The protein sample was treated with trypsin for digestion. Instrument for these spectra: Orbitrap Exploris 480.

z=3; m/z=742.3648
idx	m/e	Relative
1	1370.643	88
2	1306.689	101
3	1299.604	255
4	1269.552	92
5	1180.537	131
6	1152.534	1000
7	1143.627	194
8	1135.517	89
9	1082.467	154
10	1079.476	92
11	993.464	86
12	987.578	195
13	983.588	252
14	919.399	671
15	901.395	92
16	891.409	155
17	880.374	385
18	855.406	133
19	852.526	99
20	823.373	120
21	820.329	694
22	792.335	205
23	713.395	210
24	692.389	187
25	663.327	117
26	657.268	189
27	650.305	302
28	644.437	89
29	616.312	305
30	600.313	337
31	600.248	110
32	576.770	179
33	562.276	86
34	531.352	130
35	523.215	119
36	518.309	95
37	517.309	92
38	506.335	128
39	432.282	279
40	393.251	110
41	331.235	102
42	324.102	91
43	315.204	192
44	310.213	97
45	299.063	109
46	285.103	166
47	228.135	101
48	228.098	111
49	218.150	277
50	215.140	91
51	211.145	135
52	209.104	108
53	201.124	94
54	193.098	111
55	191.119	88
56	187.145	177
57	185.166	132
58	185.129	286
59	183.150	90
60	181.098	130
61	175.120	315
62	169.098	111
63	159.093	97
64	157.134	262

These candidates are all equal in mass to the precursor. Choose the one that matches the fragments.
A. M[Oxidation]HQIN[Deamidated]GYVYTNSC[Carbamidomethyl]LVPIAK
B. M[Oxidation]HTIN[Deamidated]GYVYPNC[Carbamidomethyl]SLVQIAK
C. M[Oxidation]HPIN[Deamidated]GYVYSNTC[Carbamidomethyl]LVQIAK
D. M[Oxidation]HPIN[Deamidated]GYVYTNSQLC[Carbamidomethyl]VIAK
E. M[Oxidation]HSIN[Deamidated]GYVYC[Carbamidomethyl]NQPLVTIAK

(E)
Ion types: b and y; matched: 3 for A, 3 for B, 3 for C, 3 for D and 14 for E.

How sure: fairly confident
Peak annotations:
* 201.124 = y2-17
* 218.150 = y2
* 285.103 = b2
* 310.213 = int(PLV)
* 331.235 = y3
* 432.282 = y4
* 531.352 = y5
* 600.248 = b5
* 644.437 = y6
* 657.268 = b6
* 792.335 = a7
* 820.329 = b7
* 852.526 = y8-17
* 855.406 = b8-64
* 891.409 = a8
* 901.395 = b8-18
* 919.399 = b8
* 983.588 = y9
* 1082.467 = b9
* 1143.627 = y10
* 1306.689 = y11